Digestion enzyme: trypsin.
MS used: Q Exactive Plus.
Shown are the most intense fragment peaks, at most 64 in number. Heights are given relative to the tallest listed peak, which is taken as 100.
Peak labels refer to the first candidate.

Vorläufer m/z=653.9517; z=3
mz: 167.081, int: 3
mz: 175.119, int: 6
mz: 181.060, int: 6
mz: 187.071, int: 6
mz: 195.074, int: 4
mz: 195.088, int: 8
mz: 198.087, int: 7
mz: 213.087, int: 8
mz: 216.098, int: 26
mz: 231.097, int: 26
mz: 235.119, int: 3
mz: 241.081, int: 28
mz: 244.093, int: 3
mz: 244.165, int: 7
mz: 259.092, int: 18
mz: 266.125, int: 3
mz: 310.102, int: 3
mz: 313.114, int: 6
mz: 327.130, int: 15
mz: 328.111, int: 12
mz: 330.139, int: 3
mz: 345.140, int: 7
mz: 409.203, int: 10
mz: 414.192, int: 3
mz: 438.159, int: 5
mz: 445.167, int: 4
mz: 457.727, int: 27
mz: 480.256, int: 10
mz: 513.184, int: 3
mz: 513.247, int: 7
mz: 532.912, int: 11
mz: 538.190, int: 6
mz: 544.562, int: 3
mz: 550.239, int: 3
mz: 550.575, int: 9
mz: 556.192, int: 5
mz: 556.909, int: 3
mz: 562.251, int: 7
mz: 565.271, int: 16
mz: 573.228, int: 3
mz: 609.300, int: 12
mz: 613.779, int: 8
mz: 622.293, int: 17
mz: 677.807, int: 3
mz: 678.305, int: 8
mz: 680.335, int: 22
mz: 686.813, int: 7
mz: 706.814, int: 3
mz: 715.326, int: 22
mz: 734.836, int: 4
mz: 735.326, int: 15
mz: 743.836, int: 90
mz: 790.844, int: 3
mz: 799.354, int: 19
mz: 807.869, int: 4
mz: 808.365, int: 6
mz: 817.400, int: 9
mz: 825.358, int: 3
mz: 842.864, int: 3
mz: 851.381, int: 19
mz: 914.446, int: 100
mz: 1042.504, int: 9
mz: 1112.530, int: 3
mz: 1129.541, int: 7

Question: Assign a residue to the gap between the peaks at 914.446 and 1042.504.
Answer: Delta = 128.058; match: glutamine (Q) (residue mass 128.059).

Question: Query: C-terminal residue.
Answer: Arginine (R).

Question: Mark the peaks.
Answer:
175.119  y1 +R
480.256  y4 +ASF
609.300  y5 +E
680.335  y6 +A
817.400  y7 +H
409.203  y7²⁺
914.446  y8 +P
457.727  y8²⁺
1042.504  y9 +Q
1129.541  y10 +S
565.271  y10²⁺
622.293  y11²⁺ +N
686.813  y12²⁺ +E
715.326  y13²⁺ +G
743.836  y14²⁺ +G
807.869  y15²⁺ +Q
851.381  y16²⁺ +S
259.092  b2 +EE
513.247  y9-NH3²⁺
613.779  y11-NH3²⁺
677.807  y12-H2O²⁺
678.305  y12-NH3²⁺
706.814  y13-NH3²⁺
734.836  y14-H2O²⁺
735.326  y14-NH3²⁺
799.354  y15-NH3²⁺
842.864  y16-NH3²⁺
241.081  b2-H2O
328.111  b3-H2O
231.097  a2
187.071  int GE
198.087  int SQ-H2O
216.098  int SQ
235.119  int PH
244.093  int EN
327.130  int ESQ-H2O
330.139  int NSQ
345.140  int ESQ
808.365  y15²⁺ M+1

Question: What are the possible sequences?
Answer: EESQGGENSQPHAEASFR
Posterior probability: 0.99

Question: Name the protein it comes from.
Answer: Uncharacterized protein (NEZAVI_LOCUS5994, A0A9P0MLB3), residues 985 to 1002.

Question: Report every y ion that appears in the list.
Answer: y1, y4, y5, y6, y7, y8, y9, y10, y11, y12, y13, y14, y15 and y16.

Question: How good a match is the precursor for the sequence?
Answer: Error -1.1 ppm vs. calculated m/z 653.9524.

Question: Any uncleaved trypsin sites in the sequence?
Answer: No, none.